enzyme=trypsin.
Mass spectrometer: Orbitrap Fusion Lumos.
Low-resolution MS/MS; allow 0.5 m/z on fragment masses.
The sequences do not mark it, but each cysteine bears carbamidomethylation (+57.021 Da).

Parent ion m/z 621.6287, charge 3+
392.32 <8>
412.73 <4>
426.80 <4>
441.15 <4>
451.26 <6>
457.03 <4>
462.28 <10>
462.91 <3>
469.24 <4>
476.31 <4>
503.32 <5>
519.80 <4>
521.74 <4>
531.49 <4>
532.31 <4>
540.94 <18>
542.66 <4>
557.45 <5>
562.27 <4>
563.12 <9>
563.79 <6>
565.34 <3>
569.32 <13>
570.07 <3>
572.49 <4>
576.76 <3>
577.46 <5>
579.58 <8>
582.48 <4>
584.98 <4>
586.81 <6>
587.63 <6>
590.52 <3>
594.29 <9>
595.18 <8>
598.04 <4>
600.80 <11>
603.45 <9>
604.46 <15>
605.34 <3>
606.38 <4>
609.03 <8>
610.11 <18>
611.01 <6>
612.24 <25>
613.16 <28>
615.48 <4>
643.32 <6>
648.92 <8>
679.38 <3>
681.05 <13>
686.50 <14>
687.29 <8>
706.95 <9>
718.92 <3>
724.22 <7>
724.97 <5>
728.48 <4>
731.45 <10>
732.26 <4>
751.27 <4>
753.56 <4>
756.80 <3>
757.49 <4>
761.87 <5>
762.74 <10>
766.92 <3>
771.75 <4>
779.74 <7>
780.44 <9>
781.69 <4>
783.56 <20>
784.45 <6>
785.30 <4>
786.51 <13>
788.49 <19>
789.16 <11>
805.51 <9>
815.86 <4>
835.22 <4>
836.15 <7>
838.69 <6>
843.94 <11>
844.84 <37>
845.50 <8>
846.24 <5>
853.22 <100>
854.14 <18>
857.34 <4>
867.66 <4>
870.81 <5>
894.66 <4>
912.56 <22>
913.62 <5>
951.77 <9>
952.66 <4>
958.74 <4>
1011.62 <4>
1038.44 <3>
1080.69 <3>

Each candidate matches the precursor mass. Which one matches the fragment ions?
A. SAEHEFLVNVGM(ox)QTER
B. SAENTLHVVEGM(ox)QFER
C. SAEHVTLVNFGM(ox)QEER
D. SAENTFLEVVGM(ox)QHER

Pick B, SAENTLHVVEGM(ox)QFER. b and y ions that find a matching peak: 8 for A, 22 for B, 9 for C and 9 for D.

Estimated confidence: secure, 99%
Explained peaks: 503.32 [b5], 540.94 [b10++], 569.32 [y14+++ or b11++], 579.58 [y4], 681.05 [y11++], 706.95 [b13++], 731.45 [y12++], 753.56 [b7], 780.44 [b14++], 783.56 [y6], 784.45 [y6 isotope], 788.49 [y13++], 844.84 [b15++], 853.22 [y14++], 912.56 [y7], 913.62 [y7 isotope], 951.77 [b9], 952.66 [b9 isotope], 1011.62 [y8], 1080.69 [b10]